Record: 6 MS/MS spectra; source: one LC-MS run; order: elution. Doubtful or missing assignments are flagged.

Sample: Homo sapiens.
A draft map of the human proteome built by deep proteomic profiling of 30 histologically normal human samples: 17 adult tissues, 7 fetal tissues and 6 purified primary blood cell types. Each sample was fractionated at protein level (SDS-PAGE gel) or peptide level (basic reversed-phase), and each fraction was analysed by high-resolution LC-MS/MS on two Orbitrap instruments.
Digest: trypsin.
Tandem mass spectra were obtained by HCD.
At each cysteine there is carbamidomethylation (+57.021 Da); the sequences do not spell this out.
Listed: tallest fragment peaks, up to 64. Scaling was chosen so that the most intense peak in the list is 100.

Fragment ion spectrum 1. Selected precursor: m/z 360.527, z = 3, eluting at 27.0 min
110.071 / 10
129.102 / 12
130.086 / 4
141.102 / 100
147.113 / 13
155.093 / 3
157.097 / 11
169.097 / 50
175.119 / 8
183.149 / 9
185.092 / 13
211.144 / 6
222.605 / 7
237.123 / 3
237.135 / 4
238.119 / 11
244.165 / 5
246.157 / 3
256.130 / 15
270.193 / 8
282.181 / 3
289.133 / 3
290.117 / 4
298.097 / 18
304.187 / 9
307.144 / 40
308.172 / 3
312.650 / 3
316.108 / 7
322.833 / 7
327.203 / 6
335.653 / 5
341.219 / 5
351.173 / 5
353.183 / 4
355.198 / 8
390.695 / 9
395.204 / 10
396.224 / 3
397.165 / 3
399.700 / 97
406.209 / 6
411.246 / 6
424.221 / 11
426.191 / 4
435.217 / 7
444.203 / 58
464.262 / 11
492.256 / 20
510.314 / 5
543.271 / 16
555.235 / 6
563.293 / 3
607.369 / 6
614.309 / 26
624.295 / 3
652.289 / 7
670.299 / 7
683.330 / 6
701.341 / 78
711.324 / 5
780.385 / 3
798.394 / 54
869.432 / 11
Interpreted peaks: 147.113 = y_1 +K | 307.144 = y_2 +C | 444.203 = y_3 +H | 222.605 = y_3++ | 543.271 = y_4 +V | 614.309 = y_5 +A | 701.341 = y_6 +S | 351.173 = y_6++ | 798.394 = y_7 +P | 399.700 = y_7++ | 869.432 = y_8 +A | 435.217 = y_8++ | 322.833 = y_9+++ +P | 211.144 = b_2 +IP | 282.181 = b_3 +A | 129.102 = y_1-H2O | 130.086 = y_1-NH3 | 289.133 = y_2-H2O | 290.117 = y_2-NH3 | 426.191 = y_3-H2O | 683.330 = y_6-H2O | 780.385 = y_7-H2O | 390.695 = y_7-H2O++ | 183.149 = a_2 | 141.102 = int PA-CO | 157.097 = int PS-CO | 169.097 = int PA | 185.092 = int PS | 237.135 = int VH | 238.119 = int APS-H2O | 256.130 = int APS | 298.097 = int HC | 308.172 = int AVH | 353.183 = int PAPS | 355.198 = int PSAV | 395.204 = int SAVH | 397.165 = int VHC | 424.221 = int PAPSA | 492.256 = int PSAVH | 652.289 = int PSAVHC | 110.071 = imm H
Sequences that fit:
- IPAPSAVHCK	very strong, 99%
Molecular formula: C47H78N14O13S; Bond coverage: 9 of 9; Observed mass: 1078.559 Da

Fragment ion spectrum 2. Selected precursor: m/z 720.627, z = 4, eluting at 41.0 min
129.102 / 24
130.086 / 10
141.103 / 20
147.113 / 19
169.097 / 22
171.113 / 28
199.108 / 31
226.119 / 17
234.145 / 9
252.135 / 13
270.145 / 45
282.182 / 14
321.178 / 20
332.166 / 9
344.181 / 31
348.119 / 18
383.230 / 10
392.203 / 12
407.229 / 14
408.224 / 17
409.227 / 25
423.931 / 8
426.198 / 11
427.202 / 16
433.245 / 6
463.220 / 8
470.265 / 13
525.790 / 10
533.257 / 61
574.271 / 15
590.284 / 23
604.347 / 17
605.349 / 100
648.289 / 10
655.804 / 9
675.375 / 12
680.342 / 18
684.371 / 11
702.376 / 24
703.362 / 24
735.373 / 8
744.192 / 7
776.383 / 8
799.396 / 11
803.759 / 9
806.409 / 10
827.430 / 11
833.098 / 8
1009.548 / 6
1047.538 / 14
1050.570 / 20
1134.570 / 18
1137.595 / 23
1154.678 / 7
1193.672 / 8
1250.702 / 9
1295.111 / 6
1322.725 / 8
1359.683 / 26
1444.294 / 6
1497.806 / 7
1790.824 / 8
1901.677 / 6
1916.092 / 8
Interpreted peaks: 147.113 = y_1 +K | 234.145 = y_2 +S | 321.178 = y_3 +S | 533.257 = y_5 +PD | 648.289 = y_6 +D | 776.383 = y_7 +K | 1047.538 = y_10 +GTL | 1134.570 = y_11 +S | 1359.683 = y_13 +PQ | 680.342 = y_13++ | 803.759 = y_22+++ | 199.108 = b_2 +TP | 270.145 = b_3 +A | 383.230 = b_4 +L | 470.265 = b_5 +S | 129.102 = y_1-H2O | 130.086 = y_1-NH3 | 735.373 = y_14-H2O++ | 799.396 = y_15-H2O++ | 252.135 = b_3-H2O | 171.113 = a_2 | 282.182 = int PAL
Sequences that fit:
- TPALSPQRPLTTQQPQSGTLKDPDSSK picked at isotope +1	strong, 85%
Molecular formula: C122H204N36O44; Bond coverage: 13 of 26; Observed mass: 2878.479 Da (M+1 peak)

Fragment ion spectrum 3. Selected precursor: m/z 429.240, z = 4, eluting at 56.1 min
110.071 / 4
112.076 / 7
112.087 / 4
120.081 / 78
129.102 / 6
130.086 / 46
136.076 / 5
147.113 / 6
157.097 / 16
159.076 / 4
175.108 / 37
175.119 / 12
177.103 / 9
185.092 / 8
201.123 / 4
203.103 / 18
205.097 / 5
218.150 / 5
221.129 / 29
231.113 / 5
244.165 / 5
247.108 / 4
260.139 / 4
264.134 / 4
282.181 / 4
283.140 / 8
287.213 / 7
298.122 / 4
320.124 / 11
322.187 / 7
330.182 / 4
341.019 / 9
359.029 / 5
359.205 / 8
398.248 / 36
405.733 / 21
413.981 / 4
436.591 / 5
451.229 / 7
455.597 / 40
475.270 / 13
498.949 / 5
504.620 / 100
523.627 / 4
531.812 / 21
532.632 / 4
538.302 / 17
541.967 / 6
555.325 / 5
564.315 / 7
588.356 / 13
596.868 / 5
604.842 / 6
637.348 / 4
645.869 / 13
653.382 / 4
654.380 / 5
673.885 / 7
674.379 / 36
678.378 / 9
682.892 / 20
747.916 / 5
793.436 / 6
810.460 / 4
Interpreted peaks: 175.119 = y_1 +R | 359.205 = y_3 +PS | 810.460 = y_7 | 405.733 = y_7++ | 596.868 = y_10++ +LLR | 398.248 = y_10+++ | 654.380 = y_11++ +D | 436.591 = y_11+++ | 682.892 = y_12++ +G | 455.597 = y_12+++ | 504.620 = y_13+++ +F | 538.302 = y_14+++ +T | 203.103 = b_2 +TT | 678.378 = b_12++ | 793.436 = y_7-NH3 | 475.270 = y_8-NH3++ | 531.812 = y_9-NH3++ | 588.356 = y_10-NH3++ | 645.869 = y_11-NH3++ | 673.885 = y_12-H2O++ | 674.379 = y_12-NH3++ | 747.916 = y_13-NH3++ | 185.092 = b_2-H2O | 175.108 = a_2 | 177.103 = int FG-CO | 205.097 = int FG | 320.124 = int FGD | 112.087 = imm R-NH3 | 120.081 = imm F
Sequences that fit:
- TTFGDLLRPPTRPSR	very strong, 99%
Molecular formula: C75H124N24O22; Bond coverage: 8 of 14; Observed mass: 1712.931 Da

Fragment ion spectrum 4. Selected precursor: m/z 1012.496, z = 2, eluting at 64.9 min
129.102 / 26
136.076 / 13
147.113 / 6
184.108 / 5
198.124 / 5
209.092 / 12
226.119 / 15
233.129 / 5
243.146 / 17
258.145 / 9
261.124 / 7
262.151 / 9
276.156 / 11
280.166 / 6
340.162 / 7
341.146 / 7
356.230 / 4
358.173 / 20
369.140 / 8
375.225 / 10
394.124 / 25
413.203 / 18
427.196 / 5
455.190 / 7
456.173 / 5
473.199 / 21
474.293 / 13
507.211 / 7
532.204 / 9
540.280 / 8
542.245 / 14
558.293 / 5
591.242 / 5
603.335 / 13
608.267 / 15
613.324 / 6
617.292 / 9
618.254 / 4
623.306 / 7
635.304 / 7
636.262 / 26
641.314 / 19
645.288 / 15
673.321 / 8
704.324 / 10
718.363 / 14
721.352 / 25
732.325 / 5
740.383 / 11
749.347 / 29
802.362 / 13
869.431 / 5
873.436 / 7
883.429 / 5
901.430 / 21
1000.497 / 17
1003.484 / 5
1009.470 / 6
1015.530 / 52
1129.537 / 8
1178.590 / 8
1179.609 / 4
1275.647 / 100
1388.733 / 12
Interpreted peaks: 147.113 = y_1 +K | 276.156 = y_2 +E | 375.225 = y_3 +V | 474.293 = y_4 +V | 603.335 = y_5 +E | 718.363 = y_6 +D | 1015.530 = y_9 +PSI | 1178.590 = y_10 +Y | 1275.647 = y_11 +P | 1388.733 = y_12 +I | 243.146 = b_2 +NK | 358.173 = b_3 +D | 473.199 = b_4 +D | 636.262 = b_5 +Y | 749.347 = b_6 +I | 1009.470 = b_8 +PY | 129.102 = y_1-H2O | 258.145 = y_2-H2O | 226.119 = b_2-NH3 | 340.162 = b_3-H2O | 341.146 = b_3-NH3 | 455.190 = b_4-H2O | 456.173 = b_4-NH3 | 618.254 = b_5-H2O | 732.325 = b_6-NH3 | 608.267 = a_5 | 721.352 = a_6 | 1003.484 = p-H2O++ | 233.129 = int PY-CO | 261.124 = int PY | 394.124 = int DDY | 413.203 = int PSID | 507.211 = int DDYI | 542.245 = int PSIDE | 558.293 = int PYPSI | 641.314 = int PSIDEV | 673.321 = int PYPSID | 136.076 = imm Y
Sequences that fit:
- NKDDYIPYPSIDEVVEK	very strong, 99%
Molecular formula: C91H138N20O32; Bond coverage: 13 of 16; Observed mass: 2022.977 Da

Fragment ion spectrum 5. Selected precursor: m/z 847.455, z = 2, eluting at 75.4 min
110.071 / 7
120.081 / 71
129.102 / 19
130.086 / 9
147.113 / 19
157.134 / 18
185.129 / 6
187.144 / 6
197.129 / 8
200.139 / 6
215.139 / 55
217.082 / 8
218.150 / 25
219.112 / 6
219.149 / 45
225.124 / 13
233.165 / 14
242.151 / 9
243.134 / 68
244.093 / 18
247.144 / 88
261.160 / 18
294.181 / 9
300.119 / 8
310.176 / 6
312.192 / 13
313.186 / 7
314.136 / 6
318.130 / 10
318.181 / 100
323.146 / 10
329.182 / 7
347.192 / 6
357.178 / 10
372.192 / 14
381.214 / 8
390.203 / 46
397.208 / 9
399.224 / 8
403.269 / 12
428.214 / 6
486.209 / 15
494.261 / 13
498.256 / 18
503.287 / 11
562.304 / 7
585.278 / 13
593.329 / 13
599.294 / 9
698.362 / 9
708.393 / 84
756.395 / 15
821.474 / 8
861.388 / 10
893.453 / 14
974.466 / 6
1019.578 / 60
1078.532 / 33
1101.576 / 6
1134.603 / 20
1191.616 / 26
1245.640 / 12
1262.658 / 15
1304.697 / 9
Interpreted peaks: 147.113 = y_1 +K | 310.176 = y_2 +Y | 397.208 = y_3 +S | 498.256 = y_4 +T | 708.393 = y_6 +PL | 821.474 = y_7 +L | 1019.578 = y_9 +PT | 1134.603 = y_10 +D | 247.144 = b_2 +VF | 318.181 = b_3 +A | 129.102 = y_1-H2O | 130.086 = y_1-NH3 | 593.329 = y_5-H2O | 1245.640 = y_11-H2O | 219.149 = a_2 | 157.134 = int AI-CO | 185.129 = int AI | 187.144 = int TL-CO | 197.129 = int TL-H2O | 215.139 = int TL | 219.112 = int FA | 294.181 = int PTL-H2O | 312.192 = int PTL | 314.136 = int DPT | 399.224 = int PLTS | 120.081 = imm F
Sequences that fit:
- VFAIQ[+0.9840]DPTLPLTSYK	moderate, 75%
- VFAIQDPTLPLTSYK picked at isotope +1	very weak, 25%
The extra dalton could be deamidation or an isotope peak.
Observed mass: 1692.895 Da
Another precursor seems to contribute: ELFLLGQHYVFEAK [z=2] - 218.150 = y_2 | 243.134 = b_2 | 347.192 = y_3 | 390.203 = b_3 | 494.261 = y_4 | 503.287 = b_4 | 756.395 = y_6 | 893.453 = y_7 | 1078.532 = y_9 | 1101.576 = b_9 | 1191.616 = y_10 | 1304.697 = y_11

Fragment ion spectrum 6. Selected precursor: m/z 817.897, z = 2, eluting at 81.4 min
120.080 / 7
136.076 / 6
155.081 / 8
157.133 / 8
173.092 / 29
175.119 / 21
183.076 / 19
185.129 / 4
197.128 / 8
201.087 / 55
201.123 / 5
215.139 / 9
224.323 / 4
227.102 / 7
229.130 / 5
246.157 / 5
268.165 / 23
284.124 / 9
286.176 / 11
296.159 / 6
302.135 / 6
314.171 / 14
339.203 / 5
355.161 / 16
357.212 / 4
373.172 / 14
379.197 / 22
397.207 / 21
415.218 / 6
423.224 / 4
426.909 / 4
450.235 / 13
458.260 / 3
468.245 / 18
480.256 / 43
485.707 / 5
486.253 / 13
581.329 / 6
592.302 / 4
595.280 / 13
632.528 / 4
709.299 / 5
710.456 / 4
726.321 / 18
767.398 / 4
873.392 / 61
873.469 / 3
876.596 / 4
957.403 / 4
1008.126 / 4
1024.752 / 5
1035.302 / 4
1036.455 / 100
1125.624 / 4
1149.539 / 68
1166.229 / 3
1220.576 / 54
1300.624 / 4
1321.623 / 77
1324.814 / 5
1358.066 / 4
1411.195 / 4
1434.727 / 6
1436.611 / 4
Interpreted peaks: 175.119 = y_1 +R | 246.157 = y_2 +A | 480.256 = y_4 +SF | 595.280 = y_5 +D | 726.321 = y_6 +M | 873.392 = y_7 +F | 1036.455 = y_8 +Y | 1149.539 = y_9 +L | 1220.576 = y_10 +A | 1321.623 = y_11 +T | 201.087 = b_2 +EA | 314.171 = b_3 +I | 415.218 = b_4 +T | 486.253 = b_5 +A | 229.130 = y_2-NH3 | 709.299 = y_6-NH3 | 183.076 = b_2-H2O | 296.159 = b_3-H2O | 397.207 = b_4-H2O | 468.245 = b_5-H2O | 581.329 = b_6-H2O | 173.092 = a_2 | 286.176 = a_3 | 458.260 = a_5 | 157.133 = int AI-CO | 185.129 = int AI | 197.128 = int IT-H2O | 215.139 = int IT | 357.212 = int AITA | 120.080 = imm F | 136.076 = imm Y
Sequences that fit:
- EAITALYFMDSFAR	very strong, 99%
Molecular formula: C75H111N17O22S; Bond coverage: 11 of 13; Observed mass: 1633.779 Da